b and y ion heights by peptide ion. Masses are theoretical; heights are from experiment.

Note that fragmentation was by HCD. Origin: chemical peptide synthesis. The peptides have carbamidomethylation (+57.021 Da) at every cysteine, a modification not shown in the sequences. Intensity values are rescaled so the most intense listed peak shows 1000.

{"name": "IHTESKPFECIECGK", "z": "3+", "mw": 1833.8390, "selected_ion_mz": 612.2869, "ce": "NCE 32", "mz_array": [147.113, 204.134, 251.150, 352.198, 364.165, 481.241, 493.208, 535.269, 570.247, 606.292, 615.285, 634.294, 671.827, 677.810, 696.367, 742.331, 766.322, 792.855, 861.385, 895.365, 1042.433, 1139.486, 1354.613], "intensity_array": [220, 170, 1000, 90, 280, 40, 160, 30, 280, 630, 50, 120, 20, 120, 40, 80, 250, 570, 80, 180, 120, 670, 30], "assignment": ["y1+", "y2+", "b2+", "b3+", "y3+", "b4+", "y4+", "b9++", "y9++", "y5+", "b10++", "y10++", "b11++", "y11++", "b6+", "y12++", "y6+", "y13++", "y14++", "y7+", "y8+", "y9+", "y11+"]}

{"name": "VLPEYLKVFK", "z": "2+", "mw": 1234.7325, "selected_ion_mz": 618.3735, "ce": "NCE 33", "mz_array": [147.113, 213.160, 294.181, 393.250, 463.771, 512.297, 521.345, 568.839, 602.318, 634.429, 797.492, 926.535, 1023.587], "intensity_array": [140, 120, 100, 50, 20, 1000, 80, 40, 10, 60, 280, 200, 380], "assignment": ["y1+", "b2+", "y2+", "y3+", "y7++", "y8++", "y4+", "y9++", "b5+", "y5+", "y6+", "y7+", "y8+"]}

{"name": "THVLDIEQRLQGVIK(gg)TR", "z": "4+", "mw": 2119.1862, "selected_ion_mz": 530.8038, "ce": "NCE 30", "mz_array": [175.119, 239.114, 259.656, 276.167, 283.650, 316.198, 338.182, 340.192, 365.732, 404.714, 445.246, 451.266, 464.253, 481.279, 518.305, 546.793, 557.316, 566.293, 592.865, 603.336, 631.389, 656.894, 667.365, 679.377, 695.875, 721.415, 730.457, 745.410, 777.957, 787.478, 801.952, 808.420, 835.471, 892.013], "intensity_array": [80, 520, 50, 260, 20, 280, 340, 30, 30, 40, 20, 100, 50, 10, 830, 150, 40, 490, 70, 170, 950, 450, 160, 190, 1000, 440, 30, 300, 70, 150, 40, 50, 180, 20], "assignment": ["y1+", "b2+", "y3++", "y2+", "b5++", "y4++", "b3+", "b6++", "y5++", "b7++", "b11+++", "b4+", "b12+++", "y11+++", "y3+", "b9++", "y13+++", "b5+", "y9++", "b10++", "y4+", "y10++", "b11++", "b6+", "b12++", "y11++", "y5+", "b13++", "y12++", "y6+", "b14++", "b7+", "y13++", "y14++"]}

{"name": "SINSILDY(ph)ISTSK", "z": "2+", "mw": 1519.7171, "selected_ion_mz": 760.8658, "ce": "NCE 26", "mz_array": [147.113, 201.123, 234.145, 315.166, 335.193, 402.198, 422.225, 503.728, 515.282, 535.309, 560.270, 628.366, 660.808, 778.338, 893.365, 986.423, 1006.449, 1119.533, 1206.565, 1320.608], "intensity_array": [10, 130, 40, 160, 40, 160, 100, 10, 50, 50, 20, 10, 110, 70, 310, 10, 1000, 140, 150, 130], "assignment": ["y1+", "b2+", "y2+", "b3+", "y3+", "b4+", "y4+", "y8++", "b5+", "y5+", "y9++", "b6+", "y11++", "y6+", "y7+", "b8+", "y8+", "y9+", "y10+", "y11+"]}

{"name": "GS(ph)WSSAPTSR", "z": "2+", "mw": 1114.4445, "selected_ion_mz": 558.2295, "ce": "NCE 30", "mz_array": [175.119, 262.151, 363.199, 460.251, 531.289, 618.321, 705.353, 891.432], "intensity_array": [30, 10, 20, 640, 270, 600, 1000, 20], "assignment": ["y1+", "y2+", "y3+", "y4+", "y5+", "y6+", "y7+", "y8+"]}

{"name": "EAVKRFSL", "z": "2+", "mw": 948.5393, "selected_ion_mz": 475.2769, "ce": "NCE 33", "mz_array": [132.102, 201.087, 219.134, 292.679, 300.155, 325.703, 366.214, 375.237, 409.730, 410.756, 522.303, 584.352, 650.398, 749.467, 818.452, 820.504], "intensity_array": [110, 320, 130, 10, 10, 110, 60, 340, 800, 370, 450, 40, 1000, 620, 130, 120], "assignment": ["y1+", "b2+", "y2+", "b5++", "b3+", "y5++", "b6++", "y6++", "b7++", "y7++", "y4+", "b5+", "y5+", "y6+", "b7+", "y7+"]}

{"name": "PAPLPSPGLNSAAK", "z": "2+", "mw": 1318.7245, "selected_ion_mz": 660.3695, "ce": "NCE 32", "mz_array": [147.113, 169.097, 218.150, 266.150, 379.214, 422.730, 471.256, 476.287, 490.262, 527.798, 576.325, 611.843, 660.367, 757.420, 844.452, 941.505, 1054.589, 1151.642, 1222.679], "intensity_array": [20, 260, 10, 200, 170, 30, 450, 10, 30, 50, 110, 50, 90, 360, 80, 1000, 50, 130, 20], "assignment": ["y1+", "b2+", "y2+", "b3+", "y8++", "y9++", "y10++", "b5+", "y5+", "y11++", "y12++", "y13++", "y7+", "y8+", "y9+", "y10+", "y11+", "y12+", "y13+"]}

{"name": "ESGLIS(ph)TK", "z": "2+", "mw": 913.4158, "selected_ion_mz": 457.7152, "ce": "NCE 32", "mz_array": [147.113, 217.082, 248.160, 264.625, 274.103, 321.167, 415.159, 528.243, 641.327, 698.348, 785.380], "intensity_array": [540, 220, 530, 50, 120, 160, 1000, 390, 70, 490, 110], "assignment": ["y1+", "b2+", "y2+", "y4++", "b3+", "y5++", "y3+", "y4+", "y5+", "y6+", "y7+"]}

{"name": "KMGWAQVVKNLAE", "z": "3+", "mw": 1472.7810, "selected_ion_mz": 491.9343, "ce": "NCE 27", "mz_array": [148.060, 219.098, 260.143, 287.644, 317.164, 337.198, 351.673, 386.732, 401.207, 446.225, 503.243, 514.789, 571.811, 574.281, 579.319, 607.830, 628.353, 663.871, 673.388, 702.339, 772.456, 801.408, 900.476, 1028.571], "intensity_array": [1000, 180, 30, 40, 20, 40, 130, 20, 40, 20, 110, 70, 390, 290, 10, 50, 520, 310, 410, 390, 230, 230, 260, 60], "assignment": ["y1+", "y2+", "b2+", "b5++", "b3+", "y6++", "b6++", "y7++", "b7++", "y4+", "b4+", "b9++", "b10++", "b5+", "y10++", "y11++", "b11++", "b12++", "y6+", "b6+", "y7+", "b7+", "b8+", "b9+"]}

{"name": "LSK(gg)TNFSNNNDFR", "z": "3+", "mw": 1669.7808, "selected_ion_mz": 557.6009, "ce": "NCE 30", "mz_array": [175.119, 201.123, 322.187, 329.680, 333.154, 390.175, 403.214, 433.691, 437.214, 443.261, 446.730, 507.225, 544.309, 551.257, 658.352, 665.300, 675.308, 735.840, 779.343, 805.420, 866.375, 892.452, 1013.444, 1127.486, 1228.534], "intensity_array": [140, 160, 880, 20, 30, 30, 40, 10, 240, 90, 30, 20, 60, 360, 170, 590, 70, 70, 1000, 150, 640, 50, 80, 70, 90], "assignment": ["y1+", "b2+", "y2+", "b5++", "y5++", "y6++", "b6++", "y7++", "y3+", "b3+", "b7++", "y8++", "b4+", "y4+", "b5+", "y5+", "b11++", "y11++", "y6+", "b6+", "y7+", "b7+", "y8+", "y9+", "y10+"]}

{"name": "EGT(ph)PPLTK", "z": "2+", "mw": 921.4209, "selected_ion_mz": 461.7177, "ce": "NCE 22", "mz_array": [147.113, 187.071, 248.160, 278.179, 361.245, 368.085, 458.297, 555.350, 736.364, 793.386], "intensity_array": [270, 30, 330, 80, 70, 140, 340, 1000, 30, 40], "assignment": ["y1+", "b2+", "y2+", "y5++", "y3+", "b3+", "y4+", "y5+", "y6+", "y7+"]}

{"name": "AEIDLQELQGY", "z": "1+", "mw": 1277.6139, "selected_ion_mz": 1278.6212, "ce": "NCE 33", "mz_array": [182.081, 201.087, 239.103, 314.171, 367.161, 429.198, 480.245, 542.282, 609.288, 670.341, 737.346, 799.383, 912.467], "intensity_array": [70, 630, 20, 260, 100, 1000, 40, 350, 20, 250, 10, 300, 40], "assignment": ["y1+", "b2+", "y2+", "b3+", "y3+", "b4+", "y4+", "b5+", "y5+", "b6+", "y6+", "b7+", "b8+"]}

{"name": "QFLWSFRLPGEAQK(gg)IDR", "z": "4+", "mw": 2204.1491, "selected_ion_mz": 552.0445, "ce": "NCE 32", "mz_array": [175.119, 276.134, 290.146, 323.188, 387.217, 389.218, 403.230, 422.735, 487.257, 515.283, 544.294, 564.294, 606.320, 645.368, 681.354, 698.886, 716.872, 772.421, 773.426, 780.902, 815.937, 844.464, 908.976, 965.499, 973.506, 1030.528, 1127.580], "intensity_array": [360, 130, 330, 160, 80, 50, 940, 150, 40, 50, 210, 170, 150, 840, 30, 130, 50, 370, 350, 180, 1000, 210, 330, 50, 140, 60, 40], "assignment": ["y1+", "b2+", "y2+", "y4++", "y5++", "b3+", "y3+", "y6++", "y7++", "y12+++", "y13+++", "y9++", "y14+++", "y4+", "b11++", "y11++", "b12++", "y12++", "y5+", "b13++", "y13++", "y6+", "y14++", "b7+", "y7+", "y8+", "y9+"]}

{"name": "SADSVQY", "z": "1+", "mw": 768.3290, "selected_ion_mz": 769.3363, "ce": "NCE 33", "mz_array": [159.076, 182.081, 274.103, 310.140, 361.135, 409.208, 460.204], "intensity_array": [717, 113, 924, 623, 1000, 57, 264], "assignment": ["b2+", "y1+", "b3+", "y2+", "b4+", "y3+", "b5+"]}